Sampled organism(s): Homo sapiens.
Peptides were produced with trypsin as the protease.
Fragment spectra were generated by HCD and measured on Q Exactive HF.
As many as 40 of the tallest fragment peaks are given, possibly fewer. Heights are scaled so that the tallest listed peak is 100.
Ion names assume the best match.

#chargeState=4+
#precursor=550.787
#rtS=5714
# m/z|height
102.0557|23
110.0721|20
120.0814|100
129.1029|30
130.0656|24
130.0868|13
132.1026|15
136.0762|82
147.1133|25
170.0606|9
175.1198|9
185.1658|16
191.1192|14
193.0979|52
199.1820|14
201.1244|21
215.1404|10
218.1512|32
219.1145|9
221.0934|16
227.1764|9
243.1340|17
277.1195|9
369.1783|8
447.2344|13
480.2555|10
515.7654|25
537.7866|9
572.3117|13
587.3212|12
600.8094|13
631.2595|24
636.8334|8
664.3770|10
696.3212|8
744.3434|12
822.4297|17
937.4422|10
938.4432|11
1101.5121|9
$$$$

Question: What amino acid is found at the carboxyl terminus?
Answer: It is lysine (K).

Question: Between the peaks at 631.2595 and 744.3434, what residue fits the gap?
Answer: Gap of 113.0839 observed, consistent with residue mass 113.0841 for leucine or isoleucine (L/I).

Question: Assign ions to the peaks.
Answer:
immonium E: 102.0557
immonium H: 110.0721
immonium F: 120.0814
y1-H2O: 129.1029
y1-NH3: 130.0868
y1: 147.1133
LI-CO internal: 199.1820
y2-NH3: 201.1244
TL internal: 215.1404
y2: 218.1512
LI internal: 227.1764
LE internal: 243.1340
b3-H2O: 369.1783
y8++: 480.2555
y9++: 515.7654
y10++: 572.3117
b5: 631.2595
y12++: 664.3770
b6: 744.3434
y7: 822.4297

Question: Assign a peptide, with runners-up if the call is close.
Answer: KEEEDLEALIAHFQTLDAK, confident